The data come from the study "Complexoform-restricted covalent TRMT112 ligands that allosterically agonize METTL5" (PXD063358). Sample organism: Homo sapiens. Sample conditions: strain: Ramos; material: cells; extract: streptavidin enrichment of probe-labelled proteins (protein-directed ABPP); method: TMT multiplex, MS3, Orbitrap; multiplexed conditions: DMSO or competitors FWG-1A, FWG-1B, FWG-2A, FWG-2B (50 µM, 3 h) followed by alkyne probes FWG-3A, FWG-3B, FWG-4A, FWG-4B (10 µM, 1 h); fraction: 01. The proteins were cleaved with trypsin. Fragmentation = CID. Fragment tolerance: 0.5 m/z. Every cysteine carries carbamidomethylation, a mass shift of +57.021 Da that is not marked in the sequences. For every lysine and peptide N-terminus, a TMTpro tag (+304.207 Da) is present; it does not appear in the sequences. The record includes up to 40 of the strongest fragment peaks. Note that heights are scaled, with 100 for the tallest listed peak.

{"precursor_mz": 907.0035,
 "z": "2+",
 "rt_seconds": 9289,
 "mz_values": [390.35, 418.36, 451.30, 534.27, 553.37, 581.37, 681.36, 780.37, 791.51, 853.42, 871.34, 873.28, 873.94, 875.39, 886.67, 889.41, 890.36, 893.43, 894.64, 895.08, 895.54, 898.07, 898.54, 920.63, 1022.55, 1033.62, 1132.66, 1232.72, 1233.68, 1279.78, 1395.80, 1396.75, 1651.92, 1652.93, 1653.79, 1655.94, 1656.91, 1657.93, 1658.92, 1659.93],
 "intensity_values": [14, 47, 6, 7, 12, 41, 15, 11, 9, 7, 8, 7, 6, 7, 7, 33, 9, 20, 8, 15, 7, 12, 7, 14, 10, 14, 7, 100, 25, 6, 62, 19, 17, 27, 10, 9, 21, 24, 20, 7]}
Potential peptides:
* LYPLEIVFGMNGR: high
Mods: only the fixed ones; Monoisotopic mass: 1811.9929 Da; Backbone bonds with an ion: 7 of 12; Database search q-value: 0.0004; Protein match: Exosome complex component RRP40 (EXOSC3, Q9NQT5); Residues: 224-236; Species: Homo sapiens; Observed mass: 1811.992 Da; Order not shown by the fragments: P3-L4, G9-R13
Peak labels:
534.27,y5
681.36,y6
780.37,y7
893.43,y8
1022.55,y9
1232.72,y11
1395.80,y12
418.36,b1
581.37,b2
791.51,b4
920.63,b5
1033.62,b6
1132.66,b7
1279.78,b8
390.35,a1
553.37,a2
898.07,parent-H2O^2+
1233.68,y11 iso1
1396.75,y12 iso1